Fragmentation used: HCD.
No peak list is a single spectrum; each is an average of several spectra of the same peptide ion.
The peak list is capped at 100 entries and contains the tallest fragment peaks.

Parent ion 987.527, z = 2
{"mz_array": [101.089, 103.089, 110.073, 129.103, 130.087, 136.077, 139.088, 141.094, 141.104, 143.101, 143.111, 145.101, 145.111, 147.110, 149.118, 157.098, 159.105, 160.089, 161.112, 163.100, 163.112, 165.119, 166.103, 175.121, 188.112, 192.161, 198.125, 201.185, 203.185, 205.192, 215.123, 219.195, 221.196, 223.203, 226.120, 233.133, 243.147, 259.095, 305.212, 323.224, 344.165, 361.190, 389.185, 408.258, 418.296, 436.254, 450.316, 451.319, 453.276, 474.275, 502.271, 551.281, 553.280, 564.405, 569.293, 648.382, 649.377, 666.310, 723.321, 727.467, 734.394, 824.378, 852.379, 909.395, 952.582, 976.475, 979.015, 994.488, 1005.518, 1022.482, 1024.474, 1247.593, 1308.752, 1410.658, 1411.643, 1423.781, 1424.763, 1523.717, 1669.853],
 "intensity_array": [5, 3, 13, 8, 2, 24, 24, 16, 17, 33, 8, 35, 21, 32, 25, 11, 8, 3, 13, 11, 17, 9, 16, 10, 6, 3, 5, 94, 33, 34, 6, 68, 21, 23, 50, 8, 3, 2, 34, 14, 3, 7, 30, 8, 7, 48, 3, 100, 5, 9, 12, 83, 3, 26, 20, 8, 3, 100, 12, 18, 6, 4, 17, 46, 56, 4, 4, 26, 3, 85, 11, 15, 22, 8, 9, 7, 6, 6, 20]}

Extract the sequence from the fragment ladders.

The neutral mass of the precursor (m/z 987.527, 2+) is 1973.039 Da.

y-ion series, C-terminus onward, starting at 19.018 (water plus a proton):
y1 451.319: +432.301 = K(+304.21)
y2 564.405: +113.086 = L/I
y3 727.467: +163.062 = Y
y5 952.582: +225.115 = a gap (could be P + Q, in either order)
y(n) 1308.752: +356.170 = a stretch that the mass alone does not identify
y(n) 1423.781: +115.029 = tentatively D
MH+ exceeds the last y ion by 550.27, corresponding to a gap (could be D + M, after taking off the terminal +304.21, in either order)

b ladder, starting at 1.007 for a proton, read from the N-terminus:
b1 436.254: +435.247 = M with the terminal +304.21
b2 551.281: +115.027 = D
b3 666.310: +115.029 = tentatively D
b(n) 852.379: +186.069 = a gap (could be W, or A + D, or E + G, in either order)
b(n) 909.395: +57.016 = G
b(n) 1022.482: +113.087 = L/I
b(n) 1247.593: +225.111 = a gap (could be P + Q, in either order)
b(n) 1410.658: +163.065 = Y
Step from the final b ion to the whole peptide (MH+ - H2O): 545.38 = a gap (could be K(+304.21) + L/I, in either order)

Partial sequence: [iTRAQ8plex]-MD<gap 115.029><gap 186.069>GL<gap 225.111>YLK[iTRAQ8plex]. L stands for leucine or isoleucine, which have the same mass.

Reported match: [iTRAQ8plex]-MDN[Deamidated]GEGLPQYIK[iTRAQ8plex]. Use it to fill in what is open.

115.029 Da is N[Deamidated], whose residues add up to 115.027.
186.069 Da is GE, whose residues add up to 186.064.
225.111 Da is PQ, whose residues add up to 225.111.
Its calculated mass is 1973.039 Da, and the precursor gives 1973.039.

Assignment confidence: firm
Fragment matches: 136.08 [imm Y] | 198.13 [internal-PQ-28] | 226.12 [internal-PQ] | 305.21 [intact tag] | 389.19 [internal-PQY] | 408.26 [a1] | 436.25 [b1] | 451.32 [y1] | 502.27 [internal-LPQY] | 551.28 [b2] | 564.41 [y2] | 666.31 [b3] | 727.47 [y3] | 824.38 [a5] | 852.38 [b5] | 909.40 [b6] | 952.58 [y5] | 979.02 [prec-17(2+)] | 994.49 [a7] | 1022.48 [b7] | 1247.59 [b9] | 1308.75 [y9] | 1410.66 [b10] | 1411.64 [b10 isotope] | 1423.78 [y10] | 1424.76 [y10 isotope]